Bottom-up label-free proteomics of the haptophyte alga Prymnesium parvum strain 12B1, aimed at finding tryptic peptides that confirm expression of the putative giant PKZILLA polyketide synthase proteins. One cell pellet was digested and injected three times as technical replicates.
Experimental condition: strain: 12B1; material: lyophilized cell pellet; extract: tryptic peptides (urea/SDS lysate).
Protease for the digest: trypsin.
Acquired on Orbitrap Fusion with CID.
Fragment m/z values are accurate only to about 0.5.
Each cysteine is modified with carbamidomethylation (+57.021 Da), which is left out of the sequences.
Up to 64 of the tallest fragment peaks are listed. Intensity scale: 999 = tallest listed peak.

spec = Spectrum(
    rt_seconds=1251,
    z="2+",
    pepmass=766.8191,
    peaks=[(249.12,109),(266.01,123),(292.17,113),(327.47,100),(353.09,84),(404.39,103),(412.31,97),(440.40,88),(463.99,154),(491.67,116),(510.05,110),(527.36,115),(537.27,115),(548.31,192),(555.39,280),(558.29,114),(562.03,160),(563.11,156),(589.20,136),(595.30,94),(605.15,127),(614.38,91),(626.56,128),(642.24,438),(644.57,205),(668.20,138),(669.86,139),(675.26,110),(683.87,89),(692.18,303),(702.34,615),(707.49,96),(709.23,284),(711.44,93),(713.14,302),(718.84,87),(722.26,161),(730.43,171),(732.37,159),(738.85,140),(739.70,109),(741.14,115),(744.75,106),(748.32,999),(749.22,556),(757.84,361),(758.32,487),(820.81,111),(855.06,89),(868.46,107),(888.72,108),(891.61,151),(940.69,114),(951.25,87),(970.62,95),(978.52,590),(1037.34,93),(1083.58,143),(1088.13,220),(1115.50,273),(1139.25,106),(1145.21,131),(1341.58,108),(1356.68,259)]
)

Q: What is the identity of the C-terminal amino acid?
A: Arginine (R)

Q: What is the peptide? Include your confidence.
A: DSSQHSAQEICDR (very high)

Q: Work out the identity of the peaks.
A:
y(5)+ 692.18
y(7)+ 891.61
y(8)+ 978.52
y(9)+ 1115.50
y(9)++ 558.29
b(5)+ 555.39
b(6)+ 642.24
b(7)+ 713.14
b(10)+ 1083.58
y(5)-NH3+ 675.26
b(5)-H2O+ 537.27
b(12)-NH3+ 1341.58
a(5)+ 527.36
precursor-H2O++ 757.84

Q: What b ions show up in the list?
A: b5, b6, b7 and b10.